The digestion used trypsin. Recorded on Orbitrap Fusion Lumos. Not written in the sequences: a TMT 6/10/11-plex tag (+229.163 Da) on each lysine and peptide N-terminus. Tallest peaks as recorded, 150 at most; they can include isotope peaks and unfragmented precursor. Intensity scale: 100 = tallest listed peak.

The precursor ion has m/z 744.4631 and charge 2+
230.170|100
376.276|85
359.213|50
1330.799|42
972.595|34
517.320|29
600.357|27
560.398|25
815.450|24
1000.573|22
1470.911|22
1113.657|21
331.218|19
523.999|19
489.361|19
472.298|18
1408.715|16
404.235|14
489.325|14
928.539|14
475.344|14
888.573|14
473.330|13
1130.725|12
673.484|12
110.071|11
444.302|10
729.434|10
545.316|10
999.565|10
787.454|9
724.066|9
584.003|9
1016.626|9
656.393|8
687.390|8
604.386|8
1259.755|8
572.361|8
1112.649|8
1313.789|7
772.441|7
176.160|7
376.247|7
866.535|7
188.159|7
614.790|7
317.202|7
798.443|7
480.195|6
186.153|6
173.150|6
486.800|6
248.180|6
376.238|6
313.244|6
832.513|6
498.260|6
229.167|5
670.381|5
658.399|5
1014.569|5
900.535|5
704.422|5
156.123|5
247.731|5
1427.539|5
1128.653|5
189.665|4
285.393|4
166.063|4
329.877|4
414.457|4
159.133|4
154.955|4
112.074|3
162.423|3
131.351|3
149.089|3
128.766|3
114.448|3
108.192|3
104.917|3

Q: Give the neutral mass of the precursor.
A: Evaluating 2 × (m/z − 1.00728) gives 1486.912 Da.

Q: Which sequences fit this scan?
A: {"ELQSQLALK": "confident"}

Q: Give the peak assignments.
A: 230.170 is tag ion, 331.218 is a(1), 359.213 is b(1), 376.276 is y(1), 444.302 is a(2), 472.298 is b(2), 489.361 is y(2), 560.398 is y(3), 572.361 is a(3), 600.357 is b(3), 673.484 is y(4), 687.390 is b(4), 787.454 is a(5), 815.450 is b(5), 888.573 is y(6), 900.535 is a(6), 928.539 is b(6), 999.565 is b(7), 1016.626 is y(7), 1112.649 is b(8)

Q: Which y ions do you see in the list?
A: y1, y2, y3, y4, y6 and y7.

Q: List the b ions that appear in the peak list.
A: b1, b2, b3, b4, b5, b6, b7 and b8.

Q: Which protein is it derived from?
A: Keratin, type I cytoskeletal 10 (KRT10, Q6EIZ0), residues 368 to 376 (other genes whose proteins hold it: 1).

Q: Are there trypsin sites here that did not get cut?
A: No.